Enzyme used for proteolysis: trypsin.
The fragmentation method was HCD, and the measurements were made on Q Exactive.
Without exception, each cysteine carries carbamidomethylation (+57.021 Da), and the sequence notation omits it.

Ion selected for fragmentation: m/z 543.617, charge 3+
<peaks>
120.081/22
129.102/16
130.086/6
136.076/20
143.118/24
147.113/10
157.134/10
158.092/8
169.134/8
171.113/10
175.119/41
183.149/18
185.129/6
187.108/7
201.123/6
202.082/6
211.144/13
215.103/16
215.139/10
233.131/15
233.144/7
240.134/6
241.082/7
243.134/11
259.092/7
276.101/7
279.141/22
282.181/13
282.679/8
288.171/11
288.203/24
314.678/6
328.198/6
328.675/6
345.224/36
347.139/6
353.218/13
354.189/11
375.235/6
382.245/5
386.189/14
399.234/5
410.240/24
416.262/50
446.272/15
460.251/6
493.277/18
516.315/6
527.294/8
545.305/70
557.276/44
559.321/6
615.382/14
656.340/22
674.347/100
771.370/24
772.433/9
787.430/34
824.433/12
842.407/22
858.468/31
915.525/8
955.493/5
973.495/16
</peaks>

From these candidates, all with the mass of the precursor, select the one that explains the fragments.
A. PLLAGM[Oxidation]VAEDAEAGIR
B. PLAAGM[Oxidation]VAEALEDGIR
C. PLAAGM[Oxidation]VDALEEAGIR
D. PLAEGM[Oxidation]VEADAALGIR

Choose C, PLAAGM[Oxidation]VDALEEAGIR.

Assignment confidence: 0.99
Assigned peaks: 143.118: GI-CO internal, 157.134: LA-CO internal, 158.092: y(1)-NH3, 171.113: GI internal, 175.119: y(1), 183.149: a(2), 185.129: LA internal, 187.108: VD-CO internal, 211.144: b(2), 215.103: VD internal, 215.139: LE-CO internal, 241.082: EE-H2O internal, 243.134: LE internal, 259.092: EE internal, 276.101: AGM[Oxidation] internal, 282.181: b(3), 288.203: y(2), 328.198: y(3)-NH3, 328.675: y(6)-H2O^2+, 345.224: y(3), 347.139: AAGM[Oxidation] internal, 353.218: b(4), 382.245: a(5), 399.234: y(4)-NH3, 410.240: b(5), 416.262: y(4), 493.277: b(6)-CH4SO, 527.294: y(5)-H2O, 545.305: y(5), 557.276: b(6), 656.340: b(7), 674.347: y(6), 771.370: b(8), 787.430: y(7), 842.407: b(9), 858.468: y(8), 955.493: b(10), 973.495: y(9)